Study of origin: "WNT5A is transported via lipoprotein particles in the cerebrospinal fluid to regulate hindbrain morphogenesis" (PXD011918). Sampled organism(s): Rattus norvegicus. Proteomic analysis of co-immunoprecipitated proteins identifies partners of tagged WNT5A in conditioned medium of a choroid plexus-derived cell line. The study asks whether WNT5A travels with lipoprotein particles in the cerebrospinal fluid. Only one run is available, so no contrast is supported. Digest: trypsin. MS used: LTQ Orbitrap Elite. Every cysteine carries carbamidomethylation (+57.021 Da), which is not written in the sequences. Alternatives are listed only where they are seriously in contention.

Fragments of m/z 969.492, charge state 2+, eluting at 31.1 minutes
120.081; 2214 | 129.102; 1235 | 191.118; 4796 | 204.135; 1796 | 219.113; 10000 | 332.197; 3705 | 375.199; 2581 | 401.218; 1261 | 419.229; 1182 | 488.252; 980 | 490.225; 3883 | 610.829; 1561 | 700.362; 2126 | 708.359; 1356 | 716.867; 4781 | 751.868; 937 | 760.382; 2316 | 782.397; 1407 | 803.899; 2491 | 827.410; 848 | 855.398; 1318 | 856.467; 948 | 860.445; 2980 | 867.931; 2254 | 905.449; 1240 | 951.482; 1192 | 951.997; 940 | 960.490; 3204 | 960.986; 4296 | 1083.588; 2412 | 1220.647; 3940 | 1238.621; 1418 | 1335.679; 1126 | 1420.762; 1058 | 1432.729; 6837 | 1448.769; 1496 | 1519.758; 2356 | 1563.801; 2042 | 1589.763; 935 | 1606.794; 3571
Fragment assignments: b2+ (219.113), y13+ (1432.729), a2+ (191.118), y13++ (716.867), precursor-NH3++ (960.986), y11+ (1220.647), y5+ (490.225), b3+ (332.197), y15+ (1606.794), precursor-H2O++ (960.490), y16++ (860.445), y4+ (375.199), y15++ (803.899), y10+ (1083.588), y14+ (1519.758), y14++ (760.382), b16++ (867.931), Imm-F (120.081), y7+ (700.362), b14+ (1563.801), y2+ (204.135), y11++ (610.829), b13+ (1448.769), b11+ (1238.621), b14++ (782.397), y13-NH3++ (708.359), b8+ (855.398), b4-H2O+ (401.218), y1-H2O+ (129.102), b4+ (419.229), b12+ (1335.679), a13+ (1420.762), b5-H2O+ (488.252), y8+ (856.467), y14-NH3++ (751.868), y15-NH3+ (1589.763), a8+ (827.410)
Rank 1: AFLSSPDHLNRPIN(deam)GNGK (0.99)
PTMs: deamidation on N14
Elemental formula: C84H132N26O27
Calculated monoisotopic mass: 1936.9755 Da
Bond coverage: 12 of 17
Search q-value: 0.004
Observed mass: 1936.969 Da